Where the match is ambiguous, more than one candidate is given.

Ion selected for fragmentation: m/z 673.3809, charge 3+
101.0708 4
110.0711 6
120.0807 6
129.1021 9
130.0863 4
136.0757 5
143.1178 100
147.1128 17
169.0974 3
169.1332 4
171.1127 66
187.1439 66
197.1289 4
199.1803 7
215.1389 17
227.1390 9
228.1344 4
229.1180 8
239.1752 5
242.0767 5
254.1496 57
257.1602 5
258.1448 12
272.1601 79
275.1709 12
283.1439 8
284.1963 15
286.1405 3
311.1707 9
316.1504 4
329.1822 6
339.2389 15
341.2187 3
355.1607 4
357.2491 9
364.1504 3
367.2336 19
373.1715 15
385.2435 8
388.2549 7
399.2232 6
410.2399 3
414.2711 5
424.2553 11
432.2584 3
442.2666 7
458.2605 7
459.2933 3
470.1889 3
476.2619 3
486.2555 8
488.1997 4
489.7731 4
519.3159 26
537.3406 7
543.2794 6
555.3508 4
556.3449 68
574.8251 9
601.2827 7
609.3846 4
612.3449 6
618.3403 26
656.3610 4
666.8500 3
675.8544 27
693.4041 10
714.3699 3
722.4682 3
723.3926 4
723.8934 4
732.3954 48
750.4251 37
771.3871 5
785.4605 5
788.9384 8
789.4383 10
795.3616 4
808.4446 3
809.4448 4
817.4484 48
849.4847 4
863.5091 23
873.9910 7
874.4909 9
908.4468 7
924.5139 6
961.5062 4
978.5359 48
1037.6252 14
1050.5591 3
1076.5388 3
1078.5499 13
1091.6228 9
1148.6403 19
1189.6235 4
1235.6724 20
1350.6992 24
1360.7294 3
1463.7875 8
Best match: GITIGILDSGIDLGHPALQK
Assignment confidence: 99%
Modifications: none; Chemical formula: C90H152N24O28; Theoretical neutral mass: 2017.1208 Da; Error: +0.0 ppm; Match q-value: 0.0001; Observed mass: 2017.121 Da
Peak identities: Imm-Q at 101.0708, Imm-H at 110.0711, y1-H2O at 129.1021, y1-NH3 at 130.0863, a2 at 143.1178, y1 at 147.1128, internal PA at 169.0974, b2 at 171.1127, internal IT-CO at 187.1439, internal IT-H2O at 197.1289, internal IT at 215.1389, internal LD at 229.1180, b3-H2O at 254.1496, y2-H2O at 257.1602, y2-NH3 at 258.1448, b3 at 272.1601, y2 at 275.1709, internal IGI at 284.1963, internal GID at 286.1405, internal LDS at 316.1504, a4 at 357.2491, b4-H2O at 367.2336, internal LDSG at 373.1715, b4 at 385.2435, y3 at 388.2549, internal GILD at 399.2232, internal PALQ at 410.2399, a5 at 414.2711, b5-H2O at 424.2553, y8++ at 432.2584, b5 at 442.2666, y4 at 459.2933, y9++ at 489.7731, b6-H2O at 537.3406, b6 at 555.3508, y5 at 556.3449, y11++ at 574.8251, y12++ at 618.3403, y13-H2O++ at 666.8500, y13++ at 675.8544, y6 at 693.4041, y14-H2O++ at 723.3926, y14-H2O++ isotope at 723.8934, y14++ at 732.3954, y7 at 750.4251, y15++ at 788.9384, y15++ isotope at 789.4383, y16-H2O++ at 808.4446, y16++ at 817.4484, y8 at 863.5091, y17++ at 873.9910, y17++ isotope at 874.4909, y18++ at 924.5139, y9-NH3 at 961.5062, y9 at 978.5359, y10 at 1091.6228, y11 at 1148.6403, y12 at 1235.6724, y13 at 1350.6992, y14 at 1463.7875

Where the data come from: Enzymatic digestion was performed using trypsin. Acquisition details: instrument Orbitrap Exploris 480, fragmentation HCD.